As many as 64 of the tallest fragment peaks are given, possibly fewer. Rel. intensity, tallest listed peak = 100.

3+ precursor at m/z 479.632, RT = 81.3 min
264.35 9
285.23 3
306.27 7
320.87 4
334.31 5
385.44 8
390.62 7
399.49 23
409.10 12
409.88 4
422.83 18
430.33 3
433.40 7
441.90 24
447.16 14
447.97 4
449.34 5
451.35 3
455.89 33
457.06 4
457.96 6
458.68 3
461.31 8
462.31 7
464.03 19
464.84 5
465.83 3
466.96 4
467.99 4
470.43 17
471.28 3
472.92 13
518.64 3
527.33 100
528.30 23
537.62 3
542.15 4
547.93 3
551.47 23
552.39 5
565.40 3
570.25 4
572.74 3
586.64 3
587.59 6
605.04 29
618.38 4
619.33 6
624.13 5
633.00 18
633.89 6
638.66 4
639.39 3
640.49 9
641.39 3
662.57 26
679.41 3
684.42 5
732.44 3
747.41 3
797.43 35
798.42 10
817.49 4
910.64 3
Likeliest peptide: LDNKVNIIPVIAK, 0.99
Modifications: none
Elemental formula: C66H117N17O18
Monoisotopic mass: 1435.8762 Da
Matched intensity: 49%
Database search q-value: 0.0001
Observed mass: 1435.874 Da
Peak assignments:
m/z 264.35: y5²⁺
m/z 320.87: y6²⁺
m/z 399.49: b7²⁺
m/z 430.33: y4
m/z 455.89: b8²⁺
m/z 527.33: y5
m/z 528.30: y5+i
m/z 547.93: y10²⁺
m/z 570.25: b5
m/z 605.04: y11²⁺
m/z 640.49: y6
m/z 641.39: y6+i
m/z 662.57: y12²⁺
m/z 684.42: b6
m/z 797.43: b7
m/z 798.42: b7+i
m/z 910.64: b8

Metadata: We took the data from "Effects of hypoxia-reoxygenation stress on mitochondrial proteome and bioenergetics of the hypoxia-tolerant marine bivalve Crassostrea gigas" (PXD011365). The sample is from Magallana gigas. Conditions of this sample: material: gill mitochondria; extract: phosphoprotein-enriched mitochondrial proteins. The digest was prepared with trypsin. Peptides were fragmented with CID. Low-resolution MS/MS; allow 0.5 m/z on fragment masses.